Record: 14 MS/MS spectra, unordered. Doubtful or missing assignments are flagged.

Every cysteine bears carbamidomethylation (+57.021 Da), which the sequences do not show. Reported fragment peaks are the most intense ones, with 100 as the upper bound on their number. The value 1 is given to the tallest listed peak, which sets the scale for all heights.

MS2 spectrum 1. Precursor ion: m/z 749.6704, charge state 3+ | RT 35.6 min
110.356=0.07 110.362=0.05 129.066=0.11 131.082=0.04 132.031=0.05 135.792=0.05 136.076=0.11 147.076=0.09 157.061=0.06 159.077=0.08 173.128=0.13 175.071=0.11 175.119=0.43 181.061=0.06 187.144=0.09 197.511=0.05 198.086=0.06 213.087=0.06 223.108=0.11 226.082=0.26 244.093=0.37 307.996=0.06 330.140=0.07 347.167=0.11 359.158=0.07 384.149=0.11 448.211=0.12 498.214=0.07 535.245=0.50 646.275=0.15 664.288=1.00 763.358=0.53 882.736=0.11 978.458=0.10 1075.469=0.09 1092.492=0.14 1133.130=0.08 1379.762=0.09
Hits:
1) SSSASYTGAETLGGNTVESTGDR (90%)
Fragment assignments: 664.288 y6, 763.358 y7, 535.245 y5, 175.119 y1, 244.093 b3-H2O, 646.275 y6-H2O, 1092.492 y11, 448.211 y4, 136.076 imm. Y, 175.071 b2, 347.167 y3, 129.066 internal GA, 147.076 a2, 1075.469 y11-NH3, 159.077 internal SA, 359.158 internal TGAE, 330.140 y3-NH3, 157.061 b2-H2O, 131.082 internal SA-CO

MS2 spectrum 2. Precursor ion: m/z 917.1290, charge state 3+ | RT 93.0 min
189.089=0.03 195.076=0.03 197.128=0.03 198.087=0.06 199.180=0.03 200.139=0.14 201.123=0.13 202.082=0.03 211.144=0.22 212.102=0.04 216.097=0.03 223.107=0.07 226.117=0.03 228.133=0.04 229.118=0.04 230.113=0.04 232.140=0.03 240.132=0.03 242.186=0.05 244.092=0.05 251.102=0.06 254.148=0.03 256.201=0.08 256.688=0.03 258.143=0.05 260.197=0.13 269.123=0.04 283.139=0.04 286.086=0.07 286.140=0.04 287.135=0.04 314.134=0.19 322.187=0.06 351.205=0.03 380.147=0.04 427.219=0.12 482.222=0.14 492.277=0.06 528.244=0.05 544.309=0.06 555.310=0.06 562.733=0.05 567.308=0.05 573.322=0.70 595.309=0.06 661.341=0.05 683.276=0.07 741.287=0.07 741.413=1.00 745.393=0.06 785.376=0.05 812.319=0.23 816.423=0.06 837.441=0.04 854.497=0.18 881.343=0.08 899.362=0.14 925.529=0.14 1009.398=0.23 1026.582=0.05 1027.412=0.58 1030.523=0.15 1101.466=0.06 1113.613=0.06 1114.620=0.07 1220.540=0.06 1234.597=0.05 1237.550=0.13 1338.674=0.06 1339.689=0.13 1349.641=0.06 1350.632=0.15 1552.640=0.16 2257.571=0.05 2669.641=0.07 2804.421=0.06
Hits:
1) ALHDDMESQPLIGTQSTAIPAPTDLK (99%)
Fragment assignments: 741.413 y7, 573.322 y5, 1027.412 b9, 1009.398 b9-H2O, 812.319 b7, 211.144 internal PL, 314.134 internal PTD, 854.497 y8, 1350.632 b12, 899.362 b8, 925.529 y9, 482.222 internal PAPTD, 201.123 internal DL-CO, 1237.550 b11, 260.197 y2, 427.219 internal PTDL, 881.343 b8-H2O, 683.276 b6, 1114.620 y11+i, 595.309 internal PAPTDL, 198.087 internal SQ-H2O, 555.310 y5-H2O, 322.187 b3, 1113.613 y11, 562.733 b10^2, 1026.582 y10, 242.186 y2-H2O, 287.135 internal GTQ, 269.123 internal GTQ-H2O, 230.113 internal TQ, 212.102 internal TQ-H2O, 229.118 internal DL, 216.097 internal SQ, 226.117 internal QP, 189.089 internal ST

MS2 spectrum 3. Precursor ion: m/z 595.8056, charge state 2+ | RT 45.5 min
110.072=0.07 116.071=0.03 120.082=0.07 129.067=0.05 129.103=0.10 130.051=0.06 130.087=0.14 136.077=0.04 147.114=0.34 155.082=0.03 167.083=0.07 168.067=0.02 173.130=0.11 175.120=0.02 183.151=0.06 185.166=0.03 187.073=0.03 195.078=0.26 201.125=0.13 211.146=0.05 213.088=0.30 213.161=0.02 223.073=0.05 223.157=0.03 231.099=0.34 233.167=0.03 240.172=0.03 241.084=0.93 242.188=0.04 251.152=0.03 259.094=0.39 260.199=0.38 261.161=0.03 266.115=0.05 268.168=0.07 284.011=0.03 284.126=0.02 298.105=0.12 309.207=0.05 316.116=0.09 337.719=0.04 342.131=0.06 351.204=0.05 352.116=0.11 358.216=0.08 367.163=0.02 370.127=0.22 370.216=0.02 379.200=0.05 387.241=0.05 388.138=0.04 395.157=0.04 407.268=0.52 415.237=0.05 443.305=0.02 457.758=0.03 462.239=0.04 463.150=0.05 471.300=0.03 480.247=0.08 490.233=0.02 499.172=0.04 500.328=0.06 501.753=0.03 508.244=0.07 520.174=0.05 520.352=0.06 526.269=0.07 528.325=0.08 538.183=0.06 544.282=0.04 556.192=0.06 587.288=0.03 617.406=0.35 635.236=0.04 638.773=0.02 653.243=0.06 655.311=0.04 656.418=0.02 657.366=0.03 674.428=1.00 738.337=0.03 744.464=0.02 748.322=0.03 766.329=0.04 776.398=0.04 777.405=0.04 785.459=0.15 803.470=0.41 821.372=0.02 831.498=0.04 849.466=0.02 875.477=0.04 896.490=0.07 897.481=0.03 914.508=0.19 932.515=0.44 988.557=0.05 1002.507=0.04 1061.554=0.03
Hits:
1) EEEEGPLFLK (99%)
Fragment assignments: 674.428 y6, 241.084 b2-H2O, 407.268 y3, 932.515 y8, 803.470 y7, 259.094 b2, 260.199 y2, 617.406 y5, 231.099 a2, 147.114 y1, 370.127 b3-H2O, 914.508 y8-H2O, 785.459 y7-H2O, 130.087 y1-NH3, 298.105 internal EEG-H2O, 129.103 y1-H2O, 316.116 internal EEG, 358.216 internal PLF, 120.082 imm. F, 268.168 internal GPL, 183.151 internal PL-CO, 556.192 b5-H2O, 520.352 y4, 653.243 b6-H2O, 266.115 internal EGP-H2O, 211.146 internal PL, 309.207 y5^2, 415.237 internal GPLF, 388.138 b3, 337.719 y6^2, 766.329 b7-H2O, 499.172 b4-H2O, 242.188 y2-H2O, 233.167 internal LF-CO, 457.758 y8-H2O^2, 261.161 internal LF, 471.300 internal PLFL, 1061.554 y9, 155.082 internal GP, 187.073 internal EG, 587.288 p-NH3^2, 284.126 internal EGP

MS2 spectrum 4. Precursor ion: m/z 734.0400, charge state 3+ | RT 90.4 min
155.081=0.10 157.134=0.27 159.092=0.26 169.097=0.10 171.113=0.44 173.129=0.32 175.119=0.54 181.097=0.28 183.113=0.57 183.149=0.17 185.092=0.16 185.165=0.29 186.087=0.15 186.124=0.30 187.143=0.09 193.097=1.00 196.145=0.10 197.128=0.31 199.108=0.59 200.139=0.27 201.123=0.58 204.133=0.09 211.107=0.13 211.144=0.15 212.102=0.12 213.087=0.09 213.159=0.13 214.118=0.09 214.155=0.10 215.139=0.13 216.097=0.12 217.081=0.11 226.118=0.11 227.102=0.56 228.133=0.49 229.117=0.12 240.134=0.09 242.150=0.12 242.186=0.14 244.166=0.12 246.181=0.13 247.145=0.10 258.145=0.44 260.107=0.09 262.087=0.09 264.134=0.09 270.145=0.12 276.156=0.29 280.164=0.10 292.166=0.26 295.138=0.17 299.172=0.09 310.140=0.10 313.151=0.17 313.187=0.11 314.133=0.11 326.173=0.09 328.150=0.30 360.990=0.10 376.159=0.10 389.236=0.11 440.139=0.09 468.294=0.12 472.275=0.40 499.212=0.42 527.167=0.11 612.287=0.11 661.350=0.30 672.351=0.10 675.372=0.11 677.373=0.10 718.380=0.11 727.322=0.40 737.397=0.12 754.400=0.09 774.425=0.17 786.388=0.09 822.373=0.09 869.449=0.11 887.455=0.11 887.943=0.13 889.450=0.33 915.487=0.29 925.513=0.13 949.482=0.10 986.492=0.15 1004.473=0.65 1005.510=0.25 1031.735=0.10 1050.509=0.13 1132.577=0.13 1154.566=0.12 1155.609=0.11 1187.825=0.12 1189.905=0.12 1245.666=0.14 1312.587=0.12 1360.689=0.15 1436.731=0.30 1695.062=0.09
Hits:
1) IN[Deamidated]PTNADIDLKDDLGNTLEK (60%)
2) INPTN[Deamidated]ADIDLKDDLGNTLEK (35%)
The doubt is over which residue is modified.
Fragment assignments under the best match: 1004.473 y9, 201.123 a2, 258.145 y2-H2O, 499.212 internal PTNAD, 727.322 b7, 472.275 y4-H2O, 889.450 y8, 661.350 y6, 276.156 y2, 313.151 internal PTN, 295.138 internal PTN-H2O, 774.425 y7, 986.492 y18^2, 1360.689 y12, 1245.666 y11, 211.107 b2-H2O, 1132.577 y10, 1050.509 b10-H2O, 229.117 b2, 737.397 y13^2, 389.236 y3, 314.133 internal N[Deamidated]PT, 887.455 y16^2, 612.287 b6, 672.351 y12-NH3^2, 786.388 y14-NH3^2, 326.173 b3

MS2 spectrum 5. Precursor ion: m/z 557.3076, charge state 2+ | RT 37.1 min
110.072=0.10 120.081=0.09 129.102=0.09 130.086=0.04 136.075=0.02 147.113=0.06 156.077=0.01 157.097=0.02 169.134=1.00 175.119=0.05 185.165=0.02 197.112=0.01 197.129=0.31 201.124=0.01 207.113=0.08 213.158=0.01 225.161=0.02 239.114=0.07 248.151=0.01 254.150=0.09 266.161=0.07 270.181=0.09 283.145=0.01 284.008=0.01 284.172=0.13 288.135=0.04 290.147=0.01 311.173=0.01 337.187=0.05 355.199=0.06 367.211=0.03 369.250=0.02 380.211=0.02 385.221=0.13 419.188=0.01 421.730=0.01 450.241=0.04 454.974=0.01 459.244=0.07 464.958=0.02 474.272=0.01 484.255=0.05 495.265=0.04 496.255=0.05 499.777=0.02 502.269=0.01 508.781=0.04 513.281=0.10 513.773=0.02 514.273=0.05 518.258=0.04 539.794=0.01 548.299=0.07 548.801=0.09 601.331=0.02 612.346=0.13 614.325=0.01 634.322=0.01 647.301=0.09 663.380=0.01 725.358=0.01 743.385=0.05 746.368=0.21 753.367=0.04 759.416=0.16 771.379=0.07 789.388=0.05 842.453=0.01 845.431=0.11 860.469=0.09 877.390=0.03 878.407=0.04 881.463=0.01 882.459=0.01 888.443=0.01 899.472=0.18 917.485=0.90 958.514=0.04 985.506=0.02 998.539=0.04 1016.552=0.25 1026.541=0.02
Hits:
1) PVGTFVQTHK (99%)
Fragment assignments: 169.134 a2, 917.485 y8, 197.129 b2, 1016.552 y9, 899.472 y8-H2O, 759.416 y6, 284.172 y2, 612.346 y5, 385.221 y3, 110.072 imm. H, 513.281 y4, 120.081 imm. F, 548.801 p-NH3^2, 254.150 b3, 129.102 y1-H2O, 860.469 y7, 266.161 y2-H2O, 459.244 y8^2, 239.114 internal TH, 548.299 p-H2O^2, 355.199 b4, 147.113 y1, 484.255 b9^2, 496.255 y4-NH3, 337.187 b4-H2O, 998.539 y9-H2O, 508.781 y9^2, 450.241 y8-H2O^2, 130.086 y1-NH3, 495.265 y4-H2O, 367.211 y3-H2O, 499.777 y9-H2O^2, 157.097 internal VG, 601.331 b6, 380.211 y6^2, 421.730 y7-H2O^2, 502.269 b5, 474.272 a5, 842.453 y7-H2O

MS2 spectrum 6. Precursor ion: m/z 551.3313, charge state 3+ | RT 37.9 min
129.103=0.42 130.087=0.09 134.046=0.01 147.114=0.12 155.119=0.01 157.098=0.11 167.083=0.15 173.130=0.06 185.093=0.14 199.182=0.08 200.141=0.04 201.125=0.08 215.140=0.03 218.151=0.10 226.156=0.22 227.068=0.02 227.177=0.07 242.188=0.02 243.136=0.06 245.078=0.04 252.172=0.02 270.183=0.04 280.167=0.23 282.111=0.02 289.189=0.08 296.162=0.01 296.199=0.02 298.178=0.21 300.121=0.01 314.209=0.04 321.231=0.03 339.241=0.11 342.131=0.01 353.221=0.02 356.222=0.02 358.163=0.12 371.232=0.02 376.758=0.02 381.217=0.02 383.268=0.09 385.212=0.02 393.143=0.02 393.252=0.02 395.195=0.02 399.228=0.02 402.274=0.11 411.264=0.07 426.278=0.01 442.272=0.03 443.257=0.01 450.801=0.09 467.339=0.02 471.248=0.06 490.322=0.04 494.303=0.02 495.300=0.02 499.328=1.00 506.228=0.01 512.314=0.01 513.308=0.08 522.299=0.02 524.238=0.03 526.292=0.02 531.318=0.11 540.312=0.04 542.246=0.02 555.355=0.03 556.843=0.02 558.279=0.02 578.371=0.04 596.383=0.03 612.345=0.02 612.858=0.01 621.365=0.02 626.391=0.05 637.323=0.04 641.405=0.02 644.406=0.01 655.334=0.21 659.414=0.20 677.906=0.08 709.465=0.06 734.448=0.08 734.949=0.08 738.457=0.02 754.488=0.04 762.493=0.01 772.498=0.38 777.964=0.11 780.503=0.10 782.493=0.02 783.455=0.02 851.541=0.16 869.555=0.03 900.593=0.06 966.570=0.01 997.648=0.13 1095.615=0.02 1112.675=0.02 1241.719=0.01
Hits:
1) PSLLEDPKIKEIAAK (99%)
Fragment assignments: 499.328 y9^2, 129.103 y1-H2O, 772.498 y7, 280.167 b3-H2O, 226.156 internal PK, 655.334 b6, 298.178 b3, 659.414 y6, 167.083 b2-H2O, 185.093 b2, 997.648 y9, 147.114 y1, 358.163 internal LED, 777.964 y14^2, 402.274 y4, 339.241 internal PKI, 531.318 y5, 157.098 a2, 218.151 y2, 450.801 y8^2, 130.087 y1-NH3, 383.268 a4, 289.189 y3, 734.949 y13^2+i, 734.448 y13^2, 513.308 y5-H2O, 199.182 internal LL-CO, 677.906 y12^2, 201.125 y2-NH3, 227.177 internal LL, 411.264 b4, 709.465 internal PKIKEI, 900.593 y8, 243.136 internal LE, 471.248 internal LLED, 490.322 y9-H2O^2, 245.078 internal ED, 540.312 b5, 270.183 a3, 754.488 y7-H2O, 637.323 b6-H2O, 314.209 internal SLL, 200.141 y2-H2O, 442.272 internal KEIA, 215.140 internal LE-CO, 596.383 internal PKIKE, 556.843 y10^2, 621.365 y11^2, 371.232 internal IKE, 296.199 internal SLL-H2O, 242.188 internal KI, 641.405 y6-H2O, 1112.675 y10, 467.339 internal PKIK, 353.221 internal IKE-H2O, 393.252 b4-H2O, 385.212 internal EIAA, 356.222 internal LLE, 522.299 b5-H2O, 227.068 internal ED-H2O, 342.131 internal EDP, 512.314 a5, 1241.719 y11

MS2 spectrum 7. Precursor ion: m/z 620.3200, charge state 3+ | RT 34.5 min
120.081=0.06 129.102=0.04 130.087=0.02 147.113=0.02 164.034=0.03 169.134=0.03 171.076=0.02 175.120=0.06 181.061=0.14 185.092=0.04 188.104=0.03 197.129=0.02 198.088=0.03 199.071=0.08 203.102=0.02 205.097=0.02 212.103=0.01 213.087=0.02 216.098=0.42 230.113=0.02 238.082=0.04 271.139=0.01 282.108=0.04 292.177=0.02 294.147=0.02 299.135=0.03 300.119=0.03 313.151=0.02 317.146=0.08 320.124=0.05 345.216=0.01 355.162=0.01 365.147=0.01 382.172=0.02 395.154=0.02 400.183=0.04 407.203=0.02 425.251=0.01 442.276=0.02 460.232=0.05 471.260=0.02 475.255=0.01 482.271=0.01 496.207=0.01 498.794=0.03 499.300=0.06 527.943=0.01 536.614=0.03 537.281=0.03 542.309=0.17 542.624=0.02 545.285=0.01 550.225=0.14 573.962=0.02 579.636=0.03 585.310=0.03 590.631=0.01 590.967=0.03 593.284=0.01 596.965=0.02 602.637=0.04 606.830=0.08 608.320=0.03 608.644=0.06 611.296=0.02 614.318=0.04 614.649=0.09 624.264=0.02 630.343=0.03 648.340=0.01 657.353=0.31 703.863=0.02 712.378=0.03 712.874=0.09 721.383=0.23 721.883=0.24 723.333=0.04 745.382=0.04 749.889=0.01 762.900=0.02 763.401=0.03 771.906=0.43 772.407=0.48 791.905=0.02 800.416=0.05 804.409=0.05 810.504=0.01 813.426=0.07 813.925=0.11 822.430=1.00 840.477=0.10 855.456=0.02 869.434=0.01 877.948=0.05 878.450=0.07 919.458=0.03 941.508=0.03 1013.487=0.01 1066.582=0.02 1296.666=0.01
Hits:
1) SQTTQTESRPLMGPGIR (99%)
Fragment assignments: 822.430 y15^2, 772.407 y14^2+i, 771.906 y14^2, 216.098 b2, 657.353 y12^2, 721.883 y13^2+i, 721.383 y13^2, 542.309 y10^2, 813.925 y15-NH3^2, 840.477 y8, 712.874 y13-NH3^2, 614.649 p-NH3^3, 606.830 y11^2, 199.071 b2-NH3, 317.146 b3, 813.426 y15-H2O^2, 878.450 y16-NH3^2+i, 175.120 y1, 499.300 y5, 877.948 y16-NH3^2, 400.183 b4-H2O, 185.092 internal TT-H2O, 614.318 p-H2O^3, 300.119 b3-NH3, 763.401 y14-NH3^2, 630.343 y6, 299.135 b3-H2O, 188.104 a2, 198.088 b2-H2O, 712.378 y13-H2O^2, 498.794 y9^2, 762.900 y14-H2O^2, 442.276 y4, 230.113 internal QT, 203.102 internal TT, 1066.582 y10-NH3, 425.251 y4-NH3, 212.103 internal GPG, 482.271 y5-NH3, 1296.666 y12-NH3

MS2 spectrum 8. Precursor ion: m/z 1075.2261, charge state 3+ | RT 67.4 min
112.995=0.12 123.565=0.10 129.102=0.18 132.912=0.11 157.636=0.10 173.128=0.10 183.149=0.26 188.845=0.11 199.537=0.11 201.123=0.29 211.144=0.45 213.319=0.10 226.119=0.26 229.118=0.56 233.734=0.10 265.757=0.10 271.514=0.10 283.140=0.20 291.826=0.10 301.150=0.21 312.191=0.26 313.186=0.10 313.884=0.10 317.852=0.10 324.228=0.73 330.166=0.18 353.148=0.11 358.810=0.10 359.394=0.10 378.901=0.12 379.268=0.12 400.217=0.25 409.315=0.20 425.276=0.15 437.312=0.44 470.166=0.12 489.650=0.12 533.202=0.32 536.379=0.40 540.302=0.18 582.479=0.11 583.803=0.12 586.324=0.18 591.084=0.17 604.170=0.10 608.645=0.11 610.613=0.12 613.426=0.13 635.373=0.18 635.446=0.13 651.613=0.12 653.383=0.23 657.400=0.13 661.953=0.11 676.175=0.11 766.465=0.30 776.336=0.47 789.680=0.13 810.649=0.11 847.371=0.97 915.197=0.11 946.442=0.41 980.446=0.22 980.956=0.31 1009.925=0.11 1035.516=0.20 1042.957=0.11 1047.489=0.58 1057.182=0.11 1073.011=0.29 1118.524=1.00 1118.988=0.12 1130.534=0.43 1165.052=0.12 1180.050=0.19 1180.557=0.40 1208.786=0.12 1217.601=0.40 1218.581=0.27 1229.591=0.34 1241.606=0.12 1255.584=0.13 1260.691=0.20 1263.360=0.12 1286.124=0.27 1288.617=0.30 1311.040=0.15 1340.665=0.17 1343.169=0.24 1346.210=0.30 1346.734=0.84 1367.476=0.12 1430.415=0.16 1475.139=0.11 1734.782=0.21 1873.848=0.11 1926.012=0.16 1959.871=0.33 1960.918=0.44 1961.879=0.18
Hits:
1) VETPLLLVVN[Deamidated]GKPQGSSSQAVATVASRPQCE (85%)
2) VETPLLLVVNGKPQ[Deamidated]GSSSQAVATVASRPQCE (10%)
The doubt is over which residue is modified.
Fragment assignments under the best match: 1118.524 y10, 847.371 y7, 324.228 internal PLL, 1047.489 y9, 229.118 b2, 776.336 y6, 437.312 internal PLLL, 1130.534 y22^2, 946.442 y8, 1217.601 y11, 536.379 internal PLLLV, 1180.557 y23^2+i, 1229.591 y24^2, 533.202 y4, 980.956 y19^2+i, 1288.617 y12, 766.465 b7, 201.123 a2, 1073.011 y21^2, 1286.124 y25^2, 312.191 internal TPL, 400.217 internal VN[Deamidated]GK, 653.383 b6, 980.446 y19^2, 1734.782 y17, 301.150 internal N[Deamidated]GK, 283.140 internal PQG, 1035.516 y20-H2O^2, 1180.050 y23^2, 330.166 b3, 540.302 b5, 635.373 b6-H2O, 425.276 internal TPLL, 635.446 internal PLLLVV

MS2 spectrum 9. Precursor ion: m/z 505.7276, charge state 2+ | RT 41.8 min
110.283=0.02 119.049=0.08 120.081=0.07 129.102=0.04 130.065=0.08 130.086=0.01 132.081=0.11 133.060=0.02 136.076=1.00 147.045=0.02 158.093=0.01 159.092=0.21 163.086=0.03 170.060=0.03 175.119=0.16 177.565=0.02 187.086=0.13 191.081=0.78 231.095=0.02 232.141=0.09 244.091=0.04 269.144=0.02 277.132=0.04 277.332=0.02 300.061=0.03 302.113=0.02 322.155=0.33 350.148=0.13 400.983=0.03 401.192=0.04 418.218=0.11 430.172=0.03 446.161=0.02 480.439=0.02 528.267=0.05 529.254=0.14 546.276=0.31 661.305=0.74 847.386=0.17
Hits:
1) YWDQWGR (99%)
Fragment assignments: 136.076 imm. Y, 661.305 y5, 322.155 a2, 546.276 y4, 159.092 imm. W, 847.386 y6, 175.119 y1, 529.254 y4-NH3, 350.148 b2, 418.218 y3, 232.141 y2, 528.267 y4-H2O, 244.091 internal DQ, 401.192 y3-NH3, 430.172 internal WDQ, 302.113 internal WD, 158.093 y1-NH3

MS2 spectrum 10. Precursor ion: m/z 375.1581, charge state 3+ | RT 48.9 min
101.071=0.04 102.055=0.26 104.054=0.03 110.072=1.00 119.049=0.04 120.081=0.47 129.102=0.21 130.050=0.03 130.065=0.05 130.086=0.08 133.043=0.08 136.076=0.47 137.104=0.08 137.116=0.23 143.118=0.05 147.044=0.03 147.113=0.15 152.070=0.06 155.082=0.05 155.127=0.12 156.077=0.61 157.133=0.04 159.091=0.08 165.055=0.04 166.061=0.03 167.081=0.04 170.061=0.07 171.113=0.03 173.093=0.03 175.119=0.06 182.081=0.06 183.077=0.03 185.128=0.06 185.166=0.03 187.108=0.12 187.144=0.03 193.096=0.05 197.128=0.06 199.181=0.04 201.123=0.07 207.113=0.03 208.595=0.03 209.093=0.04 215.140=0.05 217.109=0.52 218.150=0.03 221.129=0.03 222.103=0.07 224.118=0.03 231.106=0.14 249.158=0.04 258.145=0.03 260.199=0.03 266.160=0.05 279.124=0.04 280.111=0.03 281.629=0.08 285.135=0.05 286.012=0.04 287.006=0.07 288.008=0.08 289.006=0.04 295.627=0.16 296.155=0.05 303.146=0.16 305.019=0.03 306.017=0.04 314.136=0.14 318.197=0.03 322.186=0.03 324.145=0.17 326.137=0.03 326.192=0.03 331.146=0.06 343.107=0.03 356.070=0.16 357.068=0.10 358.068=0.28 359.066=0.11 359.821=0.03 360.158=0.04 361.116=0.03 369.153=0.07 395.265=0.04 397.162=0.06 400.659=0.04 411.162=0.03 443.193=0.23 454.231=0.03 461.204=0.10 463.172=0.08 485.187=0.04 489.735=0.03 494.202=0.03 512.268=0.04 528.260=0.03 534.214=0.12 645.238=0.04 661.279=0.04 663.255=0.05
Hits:
1) HWHEACFH (99%)
Fragment assignments: 110.072 imm. H, 156.077 y1, 120.081 imm. F, 102.055 imm. E, 443.193 b3-H2O, 324.145 b2, 303.146 y2, 295.627 b4^2, 231.106 b3^2, 534.214 y4, 461.204 b3, 133.043 imm. C(cam), 159.091 imm. W, 463.172 y3, 222.103 b3-H2O^2, 369.153 p-H2O^3, 331.146 b5^2, 663.255 y5, 285.135 y2-H2O, 400.659 y6^2, 661.279 b5, 645.238 y5-H2O, 411.162 b6^2, 343.107 internal EAC-H2O, 361.116 internal EAC

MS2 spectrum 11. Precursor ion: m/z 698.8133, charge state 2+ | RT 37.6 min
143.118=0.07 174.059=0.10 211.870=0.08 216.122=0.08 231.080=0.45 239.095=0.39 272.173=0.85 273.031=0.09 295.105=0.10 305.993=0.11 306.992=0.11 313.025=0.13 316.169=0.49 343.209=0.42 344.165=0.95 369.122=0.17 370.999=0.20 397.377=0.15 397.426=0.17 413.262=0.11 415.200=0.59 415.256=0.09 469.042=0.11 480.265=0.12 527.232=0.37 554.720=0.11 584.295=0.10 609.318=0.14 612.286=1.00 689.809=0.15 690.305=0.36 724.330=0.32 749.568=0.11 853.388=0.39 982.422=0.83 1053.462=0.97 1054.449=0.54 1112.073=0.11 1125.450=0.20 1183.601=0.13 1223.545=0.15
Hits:
1) [Acetyl]-MGLAEEDEHAPR (99%)
Fragment assignments: 612.286 y11^2, 1053.462 y9, 344.165 b3, 272.173 y2, 982.422 y8, 415.200 b4, 316.169 a3, 231.080 b2, 343.209 y3, 853.388 y7, 527.232 y9^2, 690.305 p-NH3^2, 724.330 y6, 1125.450 b10, 689.809 p-H2O^2, 609.318 y5, 480.265 y4, 174.059 b1

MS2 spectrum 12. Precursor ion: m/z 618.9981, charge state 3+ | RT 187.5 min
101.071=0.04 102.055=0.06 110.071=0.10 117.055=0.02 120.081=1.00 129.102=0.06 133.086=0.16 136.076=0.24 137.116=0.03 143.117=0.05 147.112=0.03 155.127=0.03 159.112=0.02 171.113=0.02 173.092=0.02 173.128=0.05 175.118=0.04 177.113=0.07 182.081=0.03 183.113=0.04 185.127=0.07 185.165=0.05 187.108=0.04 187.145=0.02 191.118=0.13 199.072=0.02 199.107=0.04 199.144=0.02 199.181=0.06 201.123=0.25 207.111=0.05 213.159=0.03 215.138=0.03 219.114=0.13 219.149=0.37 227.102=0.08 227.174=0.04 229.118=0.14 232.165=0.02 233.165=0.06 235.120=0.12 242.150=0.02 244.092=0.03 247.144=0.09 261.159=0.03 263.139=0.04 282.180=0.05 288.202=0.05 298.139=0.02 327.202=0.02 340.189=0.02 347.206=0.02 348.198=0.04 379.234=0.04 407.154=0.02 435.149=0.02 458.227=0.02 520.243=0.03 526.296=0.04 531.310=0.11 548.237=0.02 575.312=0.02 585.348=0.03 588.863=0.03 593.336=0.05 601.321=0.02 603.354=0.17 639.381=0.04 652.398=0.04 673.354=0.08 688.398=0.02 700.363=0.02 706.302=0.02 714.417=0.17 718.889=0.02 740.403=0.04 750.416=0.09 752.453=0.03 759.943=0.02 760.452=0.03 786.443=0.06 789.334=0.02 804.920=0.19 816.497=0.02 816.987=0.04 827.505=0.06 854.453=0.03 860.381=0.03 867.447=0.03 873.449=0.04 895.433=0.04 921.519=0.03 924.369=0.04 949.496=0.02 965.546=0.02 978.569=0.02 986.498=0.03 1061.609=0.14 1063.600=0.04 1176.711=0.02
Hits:
1) FVGN[Deamidated]DFLPHLPSLEIR (99%)
Fragment assignments: 120.081 imm. F, 219.149 a2, 804.920 y14^2, 714.417 y6, 1061.609 y9, 531.310 y9^2, 110.071 imm. H, 247.144 b2, 102.055 imm. E, 827.505 y7, 288.202 y2, 175.118 y1, 854.453 y15^2, 435.149 internal GN[Deamidated]DF, 718.889 y12^2

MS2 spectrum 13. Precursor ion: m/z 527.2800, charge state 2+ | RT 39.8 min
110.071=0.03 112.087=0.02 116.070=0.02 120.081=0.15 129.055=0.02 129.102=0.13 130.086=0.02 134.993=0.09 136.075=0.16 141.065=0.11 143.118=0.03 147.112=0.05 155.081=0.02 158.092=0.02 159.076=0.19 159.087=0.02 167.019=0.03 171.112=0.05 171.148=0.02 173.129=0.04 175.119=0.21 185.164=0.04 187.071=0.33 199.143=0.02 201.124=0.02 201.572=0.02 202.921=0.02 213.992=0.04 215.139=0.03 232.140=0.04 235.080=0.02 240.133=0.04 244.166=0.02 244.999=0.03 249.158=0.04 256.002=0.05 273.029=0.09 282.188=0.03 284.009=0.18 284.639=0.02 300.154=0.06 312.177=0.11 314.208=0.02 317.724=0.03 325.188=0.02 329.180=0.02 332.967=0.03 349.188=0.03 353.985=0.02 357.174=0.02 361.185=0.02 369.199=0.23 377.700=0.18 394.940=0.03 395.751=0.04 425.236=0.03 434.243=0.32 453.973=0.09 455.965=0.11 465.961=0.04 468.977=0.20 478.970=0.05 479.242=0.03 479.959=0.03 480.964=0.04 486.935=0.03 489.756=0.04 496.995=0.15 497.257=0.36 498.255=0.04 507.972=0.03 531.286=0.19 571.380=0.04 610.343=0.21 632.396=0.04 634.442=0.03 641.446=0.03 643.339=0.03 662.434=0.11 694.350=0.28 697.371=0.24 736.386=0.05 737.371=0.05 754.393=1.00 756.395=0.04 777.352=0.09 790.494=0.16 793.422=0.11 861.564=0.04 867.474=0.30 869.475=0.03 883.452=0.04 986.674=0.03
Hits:
1) GELGSLQGHR (90%)
Fragment assignments: 754.393 y7, 497.257 y4, 187.071 b2, 434.243 y8^2, 867.474 y8, 697.371 y6, 369.199 y3, 610.343 y5, 175.119 y1, 159.076 a2, 377.700 y7^2, 312.177 y2, 300.154 b3, 737.371 y7-NH3, 736.386 y7-H2O, 171.112 internal LG, 173.129 internal SL-CO, 489.756 y9-H2O^2, 110.071 imm. H, 349.188 y6^2, 425.236 y8-H2O^2, 143.118 internal LG-CO, 329.180 a4, 201.124 internal SL, 357.174 b4, 158.092 y1-NH3, 112.087 imm. R-NH3

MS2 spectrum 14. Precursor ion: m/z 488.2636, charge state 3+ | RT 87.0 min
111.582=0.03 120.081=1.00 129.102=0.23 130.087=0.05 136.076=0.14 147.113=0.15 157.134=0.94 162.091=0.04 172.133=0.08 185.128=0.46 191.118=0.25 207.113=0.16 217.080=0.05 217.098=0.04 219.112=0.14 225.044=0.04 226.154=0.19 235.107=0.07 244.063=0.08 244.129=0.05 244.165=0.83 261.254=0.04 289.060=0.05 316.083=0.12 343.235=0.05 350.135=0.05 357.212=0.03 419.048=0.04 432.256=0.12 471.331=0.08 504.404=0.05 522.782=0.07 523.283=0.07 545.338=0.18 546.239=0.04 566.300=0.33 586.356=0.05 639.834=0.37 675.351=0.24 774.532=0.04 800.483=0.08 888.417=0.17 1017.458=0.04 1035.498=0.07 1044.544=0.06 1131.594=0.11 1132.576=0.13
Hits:
1) LAFSDETLDKVPK (99%)
Fragment assignments: 120.081 imm. F, 157.134 a2, 244.165 y2, 185.128 b2, 639.834 y11^2, 566.300 y10^2, 191.118 internal AF-CO, 675.351 y12^2, 129.102 y1-H2O, 226.154 y2-H2O, 207.113 internal FS-CO, 147.113 y1, 219.112 internal AF, 1131.594 y10, 800.483 y7, 471.331 y4, 235.107 internal FS, 523.283 y9^2+i, 522.782 y9^2, 586.356 y5, 244.129 internal DK, 350.135 internal FSD, 343.235 y3, 130.087 y1-NH3, 217.098 internal FS-H2O, 357.212 internal LDK

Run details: Sample organism: Homo sapiens. MS2 fragmentation method: HCD.